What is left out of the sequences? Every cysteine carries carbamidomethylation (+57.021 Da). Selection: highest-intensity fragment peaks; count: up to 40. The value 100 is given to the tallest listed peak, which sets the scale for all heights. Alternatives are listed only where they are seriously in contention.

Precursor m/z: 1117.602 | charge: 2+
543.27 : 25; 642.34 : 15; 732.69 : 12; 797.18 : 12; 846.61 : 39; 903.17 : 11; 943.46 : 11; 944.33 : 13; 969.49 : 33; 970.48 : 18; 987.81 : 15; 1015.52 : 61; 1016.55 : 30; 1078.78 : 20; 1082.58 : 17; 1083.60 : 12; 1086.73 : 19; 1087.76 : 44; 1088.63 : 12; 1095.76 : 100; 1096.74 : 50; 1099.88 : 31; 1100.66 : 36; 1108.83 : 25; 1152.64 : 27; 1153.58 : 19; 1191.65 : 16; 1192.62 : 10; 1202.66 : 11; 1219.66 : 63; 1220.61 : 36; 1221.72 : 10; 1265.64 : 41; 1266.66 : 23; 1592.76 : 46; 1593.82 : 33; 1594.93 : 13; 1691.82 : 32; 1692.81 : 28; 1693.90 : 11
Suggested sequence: LFAGPRPTELHPFVELTGPR (0.90)
PTMs: none
Chemical formula: C104H160N28O27
Bond coverage: 7 of 19
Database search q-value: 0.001
Protein match: Dye-decolorizing peroxidase (dyp, I6Y4U9)
Position in protein: 71-90
Species: Mycobacterium tuberculosis
Precursor neutral mass: 2233.189 Da
Explained peaks: 543.27 y5; 642.34 b6; 797.18 y14++; 846.61 b15++; 903.17 b16++; 969.49 b9; 970.48 b9 isotope; 987.81 y18++; 1015.52 y9; 1016.55 y9 isotope; 1082.58 b10; 1083.60 b10 isotope; 1108.83 precursor-H2O++; 1152.64 y10; 1153.58 y10 isotope; 1191.65 a11; 1202.66 b11-NH3; 1219.66 b11; 1220.61 b11 isotope; 1265.64 y11; 1266.66 y11 isotope; 1592.76 y14; 1593.82 y14 isotope; 1691.82 b15; 1692.81 b15 isotope

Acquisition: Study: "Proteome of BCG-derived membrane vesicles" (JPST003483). The sample originates from Mycobacterium tuberculosis variant bovis BCG. Sample conditions: strain: BCG; material: membrane vesicles; extract: SDS-PAGE in-gel tryptic digest. Digest: trypsin. MS/MS acquired on LTQ Orbitrap Velos Pro. The fragment scans are low resolution (about ±0.5 m/z).